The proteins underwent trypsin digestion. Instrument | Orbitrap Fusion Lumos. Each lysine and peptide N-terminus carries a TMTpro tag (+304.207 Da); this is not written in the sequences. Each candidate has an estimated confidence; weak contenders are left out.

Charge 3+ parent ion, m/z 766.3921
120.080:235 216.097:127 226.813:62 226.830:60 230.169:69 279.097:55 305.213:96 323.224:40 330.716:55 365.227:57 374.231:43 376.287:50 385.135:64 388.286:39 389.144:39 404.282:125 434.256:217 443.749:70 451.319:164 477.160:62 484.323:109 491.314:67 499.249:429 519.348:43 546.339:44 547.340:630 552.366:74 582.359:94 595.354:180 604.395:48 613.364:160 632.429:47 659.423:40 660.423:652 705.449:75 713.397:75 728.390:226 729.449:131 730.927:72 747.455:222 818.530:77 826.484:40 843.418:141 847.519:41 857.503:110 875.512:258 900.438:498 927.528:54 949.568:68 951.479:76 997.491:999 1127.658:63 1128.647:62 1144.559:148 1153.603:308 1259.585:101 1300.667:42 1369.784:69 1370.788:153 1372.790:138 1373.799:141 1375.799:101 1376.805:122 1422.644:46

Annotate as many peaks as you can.
y4 484.32, y5 613.36, y6 728.39, y7 843.42, y8 900.44, y9 997.49, y9++ 499.25, y10 1144.56, y11 1259.59, y12 1422.64, b1 434.26, b2 547.34, b3 660.42, b4 747.46, b5 875.51, b7 1153.60, b8 1300.67, y5-H2O 595.35, b4-H2O 729.45, b5-H2O 857.50, a2 519.35, a3 632.43, a5 847.52, int SQ 216.10, int YD 279.10, int PGDD 385.14, F immonium 120.08, whole tag 305.21

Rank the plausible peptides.
ELLSQYDFPGDDT[Formyl]PIVR
Match probability: 90%

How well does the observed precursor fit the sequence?
The m/z calculates to 766.3922, so the error is -0.1 ppm.

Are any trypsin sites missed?
Missed sites: 0.

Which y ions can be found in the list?
y4, y5, y6, y7, y8, y9, y10, y11 and y12.

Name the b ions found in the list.
b1, b2, b3, b4, b5, b7 and b8.